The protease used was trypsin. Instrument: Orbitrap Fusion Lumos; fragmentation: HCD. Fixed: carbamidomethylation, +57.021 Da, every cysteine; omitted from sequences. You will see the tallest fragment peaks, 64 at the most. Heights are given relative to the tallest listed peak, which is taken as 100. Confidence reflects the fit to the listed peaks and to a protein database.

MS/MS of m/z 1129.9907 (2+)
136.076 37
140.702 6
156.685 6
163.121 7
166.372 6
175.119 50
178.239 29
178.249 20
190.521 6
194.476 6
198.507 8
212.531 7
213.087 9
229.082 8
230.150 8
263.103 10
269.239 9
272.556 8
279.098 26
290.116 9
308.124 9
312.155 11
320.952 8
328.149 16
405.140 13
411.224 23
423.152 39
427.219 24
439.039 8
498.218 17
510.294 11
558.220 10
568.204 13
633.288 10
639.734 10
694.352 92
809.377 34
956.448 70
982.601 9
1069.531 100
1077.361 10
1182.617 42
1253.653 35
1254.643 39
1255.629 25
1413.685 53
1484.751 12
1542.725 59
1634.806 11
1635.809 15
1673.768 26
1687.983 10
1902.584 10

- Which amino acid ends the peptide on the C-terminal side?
  That is arginine (R).

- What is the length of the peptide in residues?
  Residue count: 19.

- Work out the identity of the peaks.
  y_1 +R	175.119
y_6	694.352
y_7 +D	809.377
y_8 +F	956.448
y_9 +L	1069.531
y_10 +I	1182.617
y_11 +A	1253.653
y_12 +C	1413.685
y_13 +E	1542.725
y_14 +M	1673.768
b_3 +SGY	308.124
b_4 +D	423.152
b_9	1077.361
b_3-H2O	290.116
b_4-H2O	405.140
b_5-H2O	568.204
internal FD	263.103
internal YD	279.098
imm. Y	136.076

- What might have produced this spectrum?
  SGYDYMECAILFDSGFIDR [99%]

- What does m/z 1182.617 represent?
  Peak m/z 1182.617 -> y_10: the last 10 residues (ILFDSGFIDR), charge 1+.